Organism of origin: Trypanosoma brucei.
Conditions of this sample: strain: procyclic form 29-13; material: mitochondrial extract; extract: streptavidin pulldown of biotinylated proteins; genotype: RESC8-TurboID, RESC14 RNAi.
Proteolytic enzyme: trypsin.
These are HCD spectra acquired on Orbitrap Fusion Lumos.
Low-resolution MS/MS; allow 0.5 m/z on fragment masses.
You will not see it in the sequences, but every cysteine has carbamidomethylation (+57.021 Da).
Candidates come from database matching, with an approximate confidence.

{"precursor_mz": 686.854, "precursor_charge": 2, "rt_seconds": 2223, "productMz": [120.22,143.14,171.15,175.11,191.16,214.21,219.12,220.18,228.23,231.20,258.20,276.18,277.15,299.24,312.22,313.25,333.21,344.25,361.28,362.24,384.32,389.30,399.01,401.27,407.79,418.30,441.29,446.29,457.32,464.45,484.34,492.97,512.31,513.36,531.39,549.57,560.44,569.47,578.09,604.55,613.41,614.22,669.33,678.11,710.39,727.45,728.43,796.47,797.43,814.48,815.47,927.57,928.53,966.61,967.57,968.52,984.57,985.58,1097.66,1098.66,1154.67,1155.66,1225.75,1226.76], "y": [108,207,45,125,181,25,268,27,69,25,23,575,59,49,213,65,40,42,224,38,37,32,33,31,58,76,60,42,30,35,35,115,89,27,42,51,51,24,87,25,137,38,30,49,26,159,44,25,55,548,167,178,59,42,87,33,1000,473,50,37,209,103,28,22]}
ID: FAGIGLSNTAEHR (near certain, 99%)
Share of listed intensity explained: 84%
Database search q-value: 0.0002
Organism: Trypanosoma brucei
Order not shown by the fragments: none
What each peak is:
ion	m/z
y1 +R	175.11
y2 +H	312.22
y3 +E	441.29
y4 +A	512.31
y5 +T	613.41
y6 +N	727.45
y7 +S	814.48
y7++	407.79
y8 +L	927.57
y8++	464.45
y9 +G	984.57
y9++	492.97
y10 +I	1097.66
y11 +G	1154.67
y11++	578.09
y12 +A	1225.75
b2 +FA	219.12
b3 +G	276.18
b4 +I	389.30
b5 +G	446.29
y6-NH3	710.39
y7-H2O	796.47
y7-NH3	797.43
y9-H2O	966.61
y9-NH3	967.57
b3-H2O	258.20
a2	191.16
a4	361.28
a5	418.30
a6	531.39
prec-H2O++	678.11
y4 isotope	513.36
y5 isotope	614.22
y6 isotope	728.43
y7 isotope	815.47
y8 isotope	928.53
y9-NH3 isotope	968.52
y9 isotope	985.58
y10 isotope	1098.66
y11 isotope	1155.66
y12 isotope	1226.76